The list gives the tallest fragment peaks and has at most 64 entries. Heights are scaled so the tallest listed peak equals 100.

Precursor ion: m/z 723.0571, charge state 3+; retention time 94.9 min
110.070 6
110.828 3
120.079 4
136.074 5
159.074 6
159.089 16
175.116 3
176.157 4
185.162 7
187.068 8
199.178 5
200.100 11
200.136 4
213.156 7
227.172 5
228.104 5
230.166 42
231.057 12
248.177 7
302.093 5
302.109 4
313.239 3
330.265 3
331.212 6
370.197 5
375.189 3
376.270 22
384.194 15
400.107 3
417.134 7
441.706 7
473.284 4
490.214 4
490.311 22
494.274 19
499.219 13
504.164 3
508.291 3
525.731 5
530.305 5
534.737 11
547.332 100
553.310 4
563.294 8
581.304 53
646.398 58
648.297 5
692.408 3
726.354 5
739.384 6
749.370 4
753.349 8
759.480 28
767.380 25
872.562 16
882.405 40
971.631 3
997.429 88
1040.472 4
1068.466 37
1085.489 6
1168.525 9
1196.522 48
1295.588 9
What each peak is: y3 547.332, b6 997.429, y4 646.398, b3 581.304, b8 1196.522, whole tag 230.166, b5 882.405, b7 1068.466, y5 759.480, b4 767.380, y1 376.270, y2 490.311, b2 494.274, imm. W 159.089, y6 872.562, DN[+0.9840] internal 231.057, AQ internal 200.100, a8 1168.525, b9 1295.588, b3-H2O 563.294, N[+0.9840]A internal 187.068, WDN[+0.9840] internal 417.134, VL-CO internal 185.162, VL internal 213.156, a4 739.384, b1 331.212, N[+0.9840]A-CO internal 159.074, DN[+0.9840]A internal 302.093, LL-CO internal 199.178, LL internal 227.172, y3-NH3 530.305, imm. Y 136.074, a3 553.310, WD internal 302.109, b4-H2O 749.370, a7 1040.472, y2-NH3 473.284, SWDN[+0.9840] internal 504.164, y7 971.631
ID: [+229.1629]-TYSWDN[+0.9840]AQVLLVGNK[+229.1629] (moderate); else [+229.1629]-TYSWDN[+0.9840]AQVILVGNK[+229.1629] (very weak)
The I/L forms fit the peaks equally well.
Observed mass: 2166.149 Da

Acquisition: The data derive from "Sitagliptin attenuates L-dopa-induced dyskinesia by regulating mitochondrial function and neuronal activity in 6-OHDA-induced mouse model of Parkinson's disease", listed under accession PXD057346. Biological source: Mus musculus. Sample conditions: run type: fraction series; material: striatum; mixed conditions: vehicle + L-dopa and sitagliptin + L-dopa; fraction: fraction 09. The peptides result from digestion with trypsin. Mass spectrometer Orbitrap Exploris 240, fragmentation HCD.